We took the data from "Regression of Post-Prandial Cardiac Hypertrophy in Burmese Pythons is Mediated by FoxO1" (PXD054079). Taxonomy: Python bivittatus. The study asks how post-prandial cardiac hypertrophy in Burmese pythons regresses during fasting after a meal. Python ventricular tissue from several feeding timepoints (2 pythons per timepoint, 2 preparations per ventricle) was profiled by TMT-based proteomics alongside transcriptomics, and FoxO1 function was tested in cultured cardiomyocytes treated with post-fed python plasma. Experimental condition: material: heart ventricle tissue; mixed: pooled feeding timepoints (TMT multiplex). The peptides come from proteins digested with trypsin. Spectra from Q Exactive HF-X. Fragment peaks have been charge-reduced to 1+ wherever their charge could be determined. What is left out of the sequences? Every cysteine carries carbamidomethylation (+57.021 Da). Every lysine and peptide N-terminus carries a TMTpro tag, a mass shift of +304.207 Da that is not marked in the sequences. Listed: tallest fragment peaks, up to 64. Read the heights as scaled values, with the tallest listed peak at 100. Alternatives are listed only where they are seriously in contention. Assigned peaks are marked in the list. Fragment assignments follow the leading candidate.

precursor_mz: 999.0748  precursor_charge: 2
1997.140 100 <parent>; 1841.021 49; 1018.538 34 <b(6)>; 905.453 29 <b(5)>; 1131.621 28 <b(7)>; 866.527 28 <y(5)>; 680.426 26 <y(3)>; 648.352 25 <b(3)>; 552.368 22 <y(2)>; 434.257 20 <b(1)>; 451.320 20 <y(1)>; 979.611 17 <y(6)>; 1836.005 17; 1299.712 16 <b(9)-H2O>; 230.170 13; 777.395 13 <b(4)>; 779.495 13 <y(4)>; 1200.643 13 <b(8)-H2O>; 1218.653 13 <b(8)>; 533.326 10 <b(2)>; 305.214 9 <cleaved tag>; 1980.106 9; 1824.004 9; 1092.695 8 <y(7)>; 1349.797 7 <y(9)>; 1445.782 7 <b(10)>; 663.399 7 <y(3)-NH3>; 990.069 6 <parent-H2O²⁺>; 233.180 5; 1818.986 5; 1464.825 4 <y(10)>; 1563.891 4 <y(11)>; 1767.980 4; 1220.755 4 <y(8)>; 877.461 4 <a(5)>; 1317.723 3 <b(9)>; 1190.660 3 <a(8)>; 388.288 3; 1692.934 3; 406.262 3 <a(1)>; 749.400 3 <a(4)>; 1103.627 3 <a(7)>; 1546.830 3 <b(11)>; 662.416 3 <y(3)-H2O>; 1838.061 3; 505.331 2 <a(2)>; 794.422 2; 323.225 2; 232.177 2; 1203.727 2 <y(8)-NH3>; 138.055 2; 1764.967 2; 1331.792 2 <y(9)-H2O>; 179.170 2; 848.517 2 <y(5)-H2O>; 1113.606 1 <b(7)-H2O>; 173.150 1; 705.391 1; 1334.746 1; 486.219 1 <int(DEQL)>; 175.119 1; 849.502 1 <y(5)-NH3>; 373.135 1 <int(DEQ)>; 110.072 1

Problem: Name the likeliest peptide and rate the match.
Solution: EVDEQLLSVQTK, probability 99%

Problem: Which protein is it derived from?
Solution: Tubulin beta chain (LOC103064212, A0A9F2W9L4), residues 325 to 336.

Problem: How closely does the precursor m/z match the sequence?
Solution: theoretical_mz=999.0742; error=+0.6 ppm.